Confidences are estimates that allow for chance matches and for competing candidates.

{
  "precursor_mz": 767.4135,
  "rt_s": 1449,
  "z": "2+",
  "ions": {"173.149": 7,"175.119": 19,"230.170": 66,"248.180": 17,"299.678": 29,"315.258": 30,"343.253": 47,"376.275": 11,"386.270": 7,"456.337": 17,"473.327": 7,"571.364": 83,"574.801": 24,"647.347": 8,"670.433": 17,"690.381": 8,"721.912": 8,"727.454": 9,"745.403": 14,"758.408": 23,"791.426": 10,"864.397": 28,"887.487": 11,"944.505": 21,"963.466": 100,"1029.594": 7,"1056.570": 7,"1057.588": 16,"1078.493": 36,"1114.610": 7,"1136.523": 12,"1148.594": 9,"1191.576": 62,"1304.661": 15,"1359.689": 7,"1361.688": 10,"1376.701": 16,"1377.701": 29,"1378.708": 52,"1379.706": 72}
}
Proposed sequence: [TMT6plex]-ILDVGC[Carbamidomethyl]GLGGTSR (very high)
Molecular formula: C61[13C]4H113N18[15N]O21S
Calculated monoisotopic mass: 1532.8184 Da
Intensity explained: 62%
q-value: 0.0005
Organism: Chaetomium thermophilum
Labelled peaks:
175.119  y(1)
230.170  tag ion
315.258  a(1)
343.253  b(1)
456.337  b(2)
571.364  b(3)
647.347  y(7)
670.433  b(4)
727.454  b(5)
758.408  precursor-H2O 2+
864.397  y(9)
887.487  b(6)
944.505  b(7)
963.466  y(10)
1029.594  a(8)
1057.588  b(8)
1078.493  y(11)
1114.610  b(9)
1191.576  y(12)

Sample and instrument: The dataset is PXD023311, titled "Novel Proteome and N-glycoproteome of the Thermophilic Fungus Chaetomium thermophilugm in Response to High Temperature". Sample organism: Thermochaetoides thermophila. The sample: strain: CGMCC 3.17990; material: mycelium; medium: CCM medium; time: 3 days growth; temperature: 30, 50 and 55 °C mixed in one TMT set; fraction: 16. The enzyme used for digestion was trypsin. Which instrument and fragmentation? Q Exactive Plus and HCD.